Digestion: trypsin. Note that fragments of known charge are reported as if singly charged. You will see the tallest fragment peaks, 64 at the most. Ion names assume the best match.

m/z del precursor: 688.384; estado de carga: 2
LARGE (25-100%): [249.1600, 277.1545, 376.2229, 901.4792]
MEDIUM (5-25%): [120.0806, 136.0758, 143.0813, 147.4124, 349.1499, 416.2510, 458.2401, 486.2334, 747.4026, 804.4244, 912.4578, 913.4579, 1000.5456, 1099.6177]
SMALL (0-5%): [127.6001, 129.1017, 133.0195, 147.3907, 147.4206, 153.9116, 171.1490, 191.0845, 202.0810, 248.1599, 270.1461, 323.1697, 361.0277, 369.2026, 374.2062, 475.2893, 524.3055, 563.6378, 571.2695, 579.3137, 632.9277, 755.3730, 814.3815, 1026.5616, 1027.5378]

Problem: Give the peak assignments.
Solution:
| m/z | ion |
|---|---|
| 248.16 | y2 +TK |
| 416.25 | y4 +PA |
| 579.31 | y5 +Y |
| 747.40 | y7 +PA |
| 374.21 | y7^2 |
| 804.42 | y8 +G |
| 901.48 | y9 +P |
| 1000.55 | y10 +V |
| 1099.62 | y11 +V |
| 277.15 | b2 +YI |
| 376.22 | b3 +V |
| 475.29 | b4 +V |
| 129.10 | y1-H2O |
| 249.16 | a2 |
| 270.15 | int(PAT) |
| 323.17 | int(PGPA) |
| 486.23 | int(PGPAY) |
| 136.08 | immonium Y |

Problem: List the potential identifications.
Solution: YIVVPGPAYPATK
Est. probability: 99%
Other possibilities: none

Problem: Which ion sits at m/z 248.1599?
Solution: m/z 248.1599: y2, the last 2 residues (TK), charge 1+.

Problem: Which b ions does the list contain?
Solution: b2, b3 and b4.